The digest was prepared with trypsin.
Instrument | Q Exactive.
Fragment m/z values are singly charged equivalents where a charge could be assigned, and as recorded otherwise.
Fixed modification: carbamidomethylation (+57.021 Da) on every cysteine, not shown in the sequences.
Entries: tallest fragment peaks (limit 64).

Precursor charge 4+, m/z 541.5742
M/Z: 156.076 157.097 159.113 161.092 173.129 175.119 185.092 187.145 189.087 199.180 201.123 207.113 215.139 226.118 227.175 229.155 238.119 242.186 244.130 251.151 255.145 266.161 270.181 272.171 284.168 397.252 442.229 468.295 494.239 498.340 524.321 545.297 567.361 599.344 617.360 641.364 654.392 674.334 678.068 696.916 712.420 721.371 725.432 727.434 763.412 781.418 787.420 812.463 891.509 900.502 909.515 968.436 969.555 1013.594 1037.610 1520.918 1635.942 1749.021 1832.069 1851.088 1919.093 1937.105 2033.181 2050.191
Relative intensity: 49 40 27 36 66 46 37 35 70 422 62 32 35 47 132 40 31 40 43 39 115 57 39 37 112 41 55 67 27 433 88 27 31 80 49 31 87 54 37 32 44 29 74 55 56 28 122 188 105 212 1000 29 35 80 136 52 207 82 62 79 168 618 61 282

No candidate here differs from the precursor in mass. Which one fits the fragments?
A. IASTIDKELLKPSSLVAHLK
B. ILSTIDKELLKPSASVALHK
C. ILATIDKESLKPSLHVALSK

Best fit: B
A count of matched b and y ions gives 4 for A, 19 for B and 4 for C.

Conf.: 0.99
Annotation: y(9)+ = 909.515 | y(18)+ = 1937.105 | a(2)+ = 199.180 | y(19)+ = 2050.191 | b(8)+ = 900.502 | y(15)+ = 1635.942 | y(8)+ = 812.463 | y(18)-H2O+ = 1919.093 | y(10)+ = 1037.610 | b(2)+ = 227.175 | y(2)+ = 284.168 | y(9)-H2O+ = 891.509 | y(6)+ = 654.392 | y(16)+ = 1749.021 | b(9)+ = 1013.594 | y(7)+ = 725.432 | internal ST = 189.087 | y(4)+ = 468.295 | internal LS-CO = 173.129 | y(17)-H2O+ = 1832.069 | internal LS = 201.123 | y(19)-NH3+ = 2033.181 | y(2)-H2O+ = 266.161 | internal PSASV = 442.229 | y(14)+ = 1520.918 | y(17)+++ = 617.360 | internal DK = 244.130 | y(3)+ = 397.252 | internal PS-CO = 157.097 | internal LK = 242.186 | internal LH = 251.151 | internal PS = 185.092 | internal ST-CO = 161.092 | internal TI = 215.139 | internal TI-CO = 187.145 | y(13)++ = 696.916 | y(5)+ = 567.361